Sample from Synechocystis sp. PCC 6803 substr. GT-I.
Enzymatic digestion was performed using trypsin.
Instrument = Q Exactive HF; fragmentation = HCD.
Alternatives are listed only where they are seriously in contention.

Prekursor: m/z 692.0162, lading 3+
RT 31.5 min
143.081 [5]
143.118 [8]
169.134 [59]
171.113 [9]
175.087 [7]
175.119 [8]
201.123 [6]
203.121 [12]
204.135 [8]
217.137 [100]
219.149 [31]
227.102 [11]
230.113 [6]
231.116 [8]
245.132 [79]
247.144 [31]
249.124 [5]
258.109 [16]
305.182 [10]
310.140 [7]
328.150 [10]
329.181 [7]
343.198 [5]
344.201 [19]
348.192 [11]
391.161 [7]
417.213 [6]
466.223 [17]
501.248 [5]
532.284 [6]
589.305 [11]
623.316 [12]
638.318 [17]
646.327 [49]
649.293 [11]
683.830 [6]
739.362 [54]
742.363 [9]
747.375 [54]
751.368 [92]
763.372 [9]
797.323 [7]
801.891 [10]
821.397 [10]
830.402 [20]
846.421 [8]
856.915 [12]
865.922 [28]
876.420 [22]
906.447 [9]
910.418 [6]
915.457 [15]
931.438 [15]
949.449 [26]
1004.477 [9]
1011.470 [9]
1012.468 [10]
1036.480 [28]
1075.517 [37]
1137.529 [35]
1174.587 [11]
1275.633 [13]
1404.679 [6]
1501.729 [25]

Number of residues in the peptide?
Residues: 20.

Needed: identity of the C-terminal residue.
Lysine, K.

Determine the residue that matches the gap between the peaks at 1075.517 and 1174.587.
The interval measures 99.070 and matches valine (V), residue mass 99.068.

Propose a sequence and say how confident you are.
IMVAGTPETVAQHPSSYTGK (confident)

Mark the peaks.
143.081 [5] n/a
143.118 [8] internal VA-CO
169.134 [59] n/a
171.113 [9] internal VA
175.087 [7] n/a
175.119 [8] n/a
201.123 [6] internal TV
203.121 [12] internal MV-CO
204.135 [8] y2
217.137 [100] a2
219.149 [31] n/a
227.102 [11] internal PE
230.113 [6] internal AGT
231.116 [8] internal MV
245.132 [79] b2
247.144 [31] n/a
249.124 [5] n/a
258.109 [16] n/a
305.182 [10] y3
310.140 [7] internal TPE-H2O
328.150 [10] internal TPE
329.181 [7] internal VAGT
343.198 [5] n/a
344.201 [19] b3
348.192 [11] n/a
391.161 [7] n/a
417.213 [6] n/a
466.223 [17] n/a
501.248 [5] n/a
532.284 [6] n/a
589.305 [11] n/a
623.316 [12] n/a
638.318 [17] y12^2
646.327 [49] n/a
649.293 [11] n/a
683.830 [6] n/a
739.362 [54] y7
742.363 [9] y14-H2O^2
747.375 [54] n/a
751.368 [92] y14^2
763.372 [9] n/a
797.323 [7] n/a
801.891 [10] y15^2
821.397 [10] y16-H2O^2
830.402 [20] y16^2
846.421 [8] n/a
856.915 [12] y17-H2O^2
865.922 [28] y17^2
876.420 [22] y8
906.447 [9] y18-H2O^2
910.418 [6] n/a
915.457 [15] y18^2
931.438 [15] n/a
949.449 [26] n/a
1004.477 [9] y9
1011.470 [9] n/a
1012.468 [10] n/a
1036.480 [28] n/a
1075.517 [37] y10
1137.529 [35] n/a
1174.587 [11] y11
1275.633 [13] y12
1404.679 [6] y13
1501.729 [25] y14

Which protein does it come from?
UvrABC system protein A (uvrA, P73412), residues 943 to 962.

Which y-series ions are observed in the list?
y2, y3, y7, y8, y9, y10, y11, y12, y13, y14, y15, y16, y17 and y18.